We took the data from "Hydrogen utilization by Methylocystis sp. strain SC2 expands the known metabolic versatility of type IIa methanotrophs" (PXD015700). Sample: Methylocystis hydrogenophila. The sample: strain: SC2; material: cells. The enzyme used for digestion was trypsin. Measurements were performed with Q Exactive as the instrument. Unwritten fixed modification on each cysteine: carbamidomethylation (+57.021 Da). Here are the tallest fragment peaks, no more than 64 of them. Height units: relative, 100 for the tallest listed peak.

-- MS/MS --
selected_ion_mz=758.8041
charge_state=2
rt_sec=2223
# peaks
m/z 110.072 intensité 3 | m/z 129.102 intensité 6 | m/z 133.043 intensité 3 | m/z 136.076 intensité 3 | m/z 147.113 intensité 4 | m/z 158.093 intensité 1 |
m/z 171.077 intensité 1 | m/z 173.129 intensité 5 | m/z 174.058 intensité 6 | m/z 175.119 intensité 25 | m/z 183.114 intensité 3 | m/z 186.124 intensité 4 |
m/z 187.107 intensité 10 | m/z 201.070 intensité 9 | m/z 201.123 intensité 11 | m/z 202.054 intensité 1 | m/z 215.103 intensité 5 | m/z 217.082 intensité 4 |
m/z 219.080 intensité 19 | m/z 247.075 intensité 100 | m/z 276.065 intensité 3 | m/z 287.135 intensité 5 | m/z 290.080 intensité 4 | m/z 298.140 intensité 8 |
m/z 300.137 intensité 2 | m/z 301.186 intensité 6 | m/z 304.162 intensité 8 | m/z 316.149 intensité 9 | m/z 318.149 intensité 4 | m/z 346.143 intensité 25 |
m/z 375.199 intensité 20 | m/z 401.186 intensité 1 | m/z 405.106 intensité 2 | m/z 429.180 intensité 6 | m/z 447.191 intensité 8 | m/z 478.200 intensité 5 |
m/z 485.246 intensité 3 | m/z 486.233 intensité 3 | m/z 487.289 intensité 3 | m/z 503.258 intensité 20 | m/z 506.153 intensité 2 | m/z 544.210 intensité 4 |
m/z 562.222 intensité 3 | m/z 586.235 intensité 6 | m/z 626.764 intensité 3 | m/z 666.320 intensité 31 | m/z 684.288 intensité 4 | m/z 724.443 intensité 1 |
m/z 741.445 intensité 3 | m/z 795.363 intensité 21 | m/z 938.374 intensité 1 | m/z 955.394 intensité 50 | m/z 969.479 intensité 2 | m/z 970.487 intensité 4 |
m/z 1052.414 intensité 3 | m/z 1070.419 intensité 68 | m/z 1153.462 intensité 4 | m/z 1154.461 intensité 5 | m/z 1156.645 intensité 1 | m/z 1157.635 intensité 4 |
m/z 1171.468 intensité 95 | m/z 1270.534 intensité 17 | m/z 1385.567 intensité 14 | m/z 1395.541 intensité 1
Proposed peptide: MDVTDCEYQAER - firm, 99%
Modified residues: only the fixed ones
Precursor mass error: -2.2 ppm
Order not shown by the fragments: none
Explained peaks: y1+ 175.119; y2+ 304.162; y3+ 375.199; y4+ 503.258; y5+ 666.320; y6+ 795.363; y7+ 955.394; y7++ 478.200; y8+ 1070.419; y9+ 1171.468; y9++ 586.235; y10+ 1270.534; y11+ 1385.567; b2+ 247.075; b3+ 346.143; b4+ 447.191; b5+ 562.222; y1-NH3+ 158.093; y2-NH3+ 287.135; y4-H2O+ 485.246; y4-NH3+ 486.233; y7-NH3+ 938.374; y8-H2O+ 1052.414; y9-H2O+ 1153.462; y10-H2O++ 626.764; b4-H2O+ 429.180; b5-H2O+ 544.210; a2+ 219.080; a3+ 318.149; internal-VT-CO 173.129; internal-VT-H2O 183.114; internal-DV-CO 187.107; internal-VT 201.123; internal-DV 215.103; internal-TD 217.082; internal-DC 276.065; internal-CE 290.080; internal-DVT-H2O 298.140; internal-DVT 316.149; internal-DCE 405.106; internal-TDCE 506.153; Imm-C(cam) 133.043; Imm-Y 136.076; y9-H2O+ M+1 1154.461